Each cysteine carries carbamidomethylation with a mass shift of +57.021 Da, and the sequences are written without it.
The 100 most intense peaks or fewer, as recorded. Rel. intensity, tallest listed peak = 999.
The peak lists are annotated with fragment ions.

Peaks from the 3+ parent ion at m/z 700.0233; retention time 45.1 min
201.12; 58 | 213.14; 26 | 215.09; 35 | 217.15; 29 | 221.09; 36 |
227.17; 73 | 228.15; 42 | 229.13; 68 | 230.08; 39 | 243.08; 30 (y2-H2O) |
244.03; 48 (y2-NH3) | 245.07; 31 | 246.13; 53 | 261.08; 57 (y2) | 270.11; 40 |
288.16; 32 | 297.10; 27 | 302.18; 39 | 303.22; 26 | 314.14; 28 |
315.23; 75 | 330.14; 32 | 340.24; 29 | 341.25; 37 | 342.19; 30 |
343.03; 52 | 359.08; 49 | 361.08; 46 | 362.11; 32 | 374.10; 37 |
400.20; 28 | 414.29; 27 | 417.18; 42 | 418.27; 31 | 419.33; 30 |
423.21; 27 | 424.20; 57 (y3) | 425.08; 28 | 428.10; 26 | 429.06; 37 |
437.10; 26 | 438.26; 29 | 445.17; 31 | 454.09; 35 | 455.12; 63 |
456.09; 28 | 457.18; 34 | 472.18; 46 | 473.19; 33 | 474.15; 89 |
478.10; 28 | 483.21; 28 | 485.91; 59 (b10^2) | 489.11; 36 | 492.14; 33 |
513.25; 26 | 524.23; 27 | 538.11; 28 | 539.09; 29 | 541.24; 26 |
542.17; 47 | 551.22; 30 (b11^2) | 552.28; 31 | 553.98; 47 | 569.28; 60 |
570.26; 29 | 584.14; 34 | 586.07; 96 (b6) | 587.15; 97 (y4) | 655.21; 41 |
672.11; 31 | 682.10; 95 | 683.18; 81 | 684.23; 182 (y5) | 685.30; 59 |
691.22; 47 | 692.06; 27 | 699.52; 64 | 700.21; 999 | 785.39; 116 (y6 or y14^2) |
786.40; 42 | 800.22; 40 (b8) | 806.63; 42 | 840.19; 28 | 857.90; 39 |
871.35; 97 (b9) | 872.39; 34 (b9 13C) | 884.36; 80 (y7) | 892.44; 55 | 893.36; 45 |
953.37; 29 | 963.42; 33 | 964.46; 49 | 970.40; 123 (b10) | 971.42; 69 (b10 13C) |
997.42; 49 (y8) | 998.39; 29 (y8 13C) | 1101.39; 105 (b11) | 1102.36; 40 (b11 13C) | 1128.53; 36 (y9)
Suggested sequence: KAEEAGVDAVMLVTPYYNK
Probability correct: 99%
Could also be: none
PTMs: none | Elemental formula: C94H148N22O30S | Cleavages seen: 10 of 18 | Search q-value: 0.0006 | Measured neutral mass: 2097.048 Da | Order not fixed by the main ion series: K1-G6, V7-D8, V13-T14, N18-K19

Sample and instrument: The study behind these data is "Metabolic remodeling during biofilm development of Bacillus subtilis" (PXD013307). Biological source: Bacillus subtilis subsp. subtilis NCIB 3610 = ATCC 6051 = DSM 10. Proteolysis was carried out with trypsin. Dissociation method: HCD. MS2 resolution: low (0.5 m/z tolerance).